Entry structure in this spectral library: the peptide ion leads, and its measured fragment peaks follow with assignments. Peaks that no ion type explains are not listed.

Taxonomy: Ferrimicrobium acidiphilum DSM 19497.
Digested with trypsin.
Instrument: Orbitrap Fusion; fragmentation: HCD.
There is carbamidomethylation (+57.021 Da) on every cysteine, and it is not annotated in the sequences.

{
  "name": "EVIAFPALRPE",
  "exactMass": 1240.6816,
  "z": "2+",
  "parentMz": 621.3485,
  "peakList": [[120.080, 7, "immonium F"], [201.123, 14, "a2"], [211.109, 6, "b2-H2O"], [229.118, 22, "b2"], [324.192, 16, "b3-H2O"], [341.696, 7, "y6++"], [342.201, 11, "b3"], [395.231, 11, "b4-H2O"], [682.390, 100, "y6"], [829.459, 31, "y7"], [900.494, 36, "y8"], [997.572, 6, "b9"], [1013.583, 23, "y9"]]
}
How sure: 99%